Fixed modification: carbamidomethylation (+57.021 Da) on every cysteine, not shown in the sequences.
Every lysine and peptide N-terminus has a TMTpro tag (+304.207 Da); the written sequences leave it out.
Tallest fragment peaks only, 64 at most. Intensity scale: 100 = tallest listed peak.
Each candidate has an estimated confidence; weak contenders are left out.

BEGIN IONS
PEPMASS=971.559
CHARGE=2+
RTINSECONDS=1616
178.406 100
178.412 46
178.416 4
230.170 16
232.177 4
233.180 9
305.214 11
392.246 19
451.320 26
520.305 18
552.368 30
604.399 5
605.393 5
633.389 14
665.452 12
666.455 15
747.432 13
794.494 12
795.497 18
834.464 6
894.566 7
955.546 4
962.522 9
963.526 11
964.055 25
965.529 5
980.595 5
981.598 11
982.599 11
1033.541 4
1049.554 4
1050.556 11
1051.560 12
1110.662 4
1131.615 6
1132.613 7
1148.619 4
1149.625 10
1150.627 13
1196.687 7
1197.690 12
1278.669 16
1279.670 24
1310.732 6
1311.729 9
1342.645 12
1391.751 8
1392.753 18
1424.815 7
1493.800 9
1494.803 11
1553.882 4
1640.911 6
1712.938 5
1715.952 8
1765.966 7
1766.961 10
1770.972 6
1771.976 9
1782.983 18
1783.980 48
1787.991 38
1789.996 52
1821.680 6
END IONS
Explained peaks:
y1 +K: 451.320
y2 +T: 552.368
y3 +I: 665.452
y4 +E: 794.494
y6 +SV: 980.595
b1 +S: 392.246
b2 +Q: 520.305
b3 +L: 633.389
b4 +N: 747.432
b5 +S: 834.464
b6 +Q: 962.522
b7 +S: 1049.554
b8 +V: 1148.619
a3: 605.393
whole tag: 305.214
Peptide candidates:
1) SQLNSQSVEITK (99%)
Modifications: only the fixed ones; Elemental formula: C71[13C]14H146N18[15N]4O28; Calculated monoisotopic mass: 1941.1028 Da; Cleavages seen: 11 of 11; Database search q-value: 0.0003; Protein match: General vesicular transport factor p115 (USO1, O60763); Location: 799-810; Precursor neutral mass: 1941.103 Da

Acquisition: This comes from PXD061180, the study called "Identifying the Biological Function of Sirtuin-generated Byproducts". organism=Homo sapiens. Recorded for this sample: strain: HCT116; material: cell lysate; extract: soluble fraction after 48-58 °C heat gradient; multiplexed treatments: water control, O-acetyl-ADP-ribose, ADP-ribose, nicotinamide, NAD, AMP (1 mM each). The protease here was trypsin. Mass spectrometer Orbitrap Fusion Lumos, fragmentation HCD.